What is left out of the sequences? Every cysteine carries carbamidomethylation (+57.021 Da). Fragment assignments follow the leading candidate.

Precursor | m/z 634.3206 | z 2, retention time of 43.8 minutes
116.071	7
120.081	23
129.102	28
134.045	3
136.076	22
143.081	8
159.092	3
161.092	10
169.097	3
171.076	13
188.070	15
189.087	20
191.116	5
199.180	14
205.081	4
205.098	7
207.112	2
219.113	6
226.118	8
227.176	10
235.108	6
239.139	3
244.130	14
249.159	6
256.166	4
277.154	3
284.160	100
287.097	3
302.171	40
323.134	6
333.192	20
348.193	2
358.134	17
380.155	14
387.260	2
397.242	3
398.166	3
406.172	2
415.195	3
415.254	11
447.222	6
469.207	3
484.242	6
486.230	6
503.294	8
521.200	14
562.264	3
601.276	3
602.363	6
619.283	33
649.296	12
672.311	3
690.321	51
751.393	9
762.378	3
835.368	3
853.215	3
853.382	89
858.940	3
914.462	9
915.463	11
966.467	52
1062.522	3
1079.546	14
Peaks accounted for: y1 +W = 205.098; y2 +K = 333.192; y4 +ND = 562.264; y5 +G = 619.283; y6 +A = 690.321; y7 +Y = 853.382; y8 +L = 966.467; y9 +I = 1079.546; b2 +ST = 189.087; b3 +I = 302.171; b4 +L = 415.254; y5-18 = 601.276; y6-18 = 672.311; y7-18 = 835.368; y9-17 = 1062.522; b2-18 = 171.076; b3-18 = 284.160; b4-18 = 397.242; a2 = 161.092; a4 = 387.260; int IL-28 = 199.180; int YA-28 = 207.112; int IL = 227.176; int YA = 235.108; int DK = 244.130; int LY-28 = 249.159; int LY = 277.154; int GND = 287.097; int LYA = 348.193; int AGND = 358.134; int YAGN = 406.172; int GNDK = 415.195; imm(Y) = 136.076; imm(W) = 159.092
Best hit: STILYAGNDKW, probability 99%
Modified residues: none; Chemical formula: C58H86N14O18; Calculated monoisotopic mass: 1266.6245 Da; Precursor error: +1.7 ppm; Share of listed intensity explained: 71%; Bond coverage: 8 of 10; Order not shown by the fragments: S1-T2, N8-D9

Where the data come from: The sample was sourced from Homo sapiens. Dissociation method: HCD.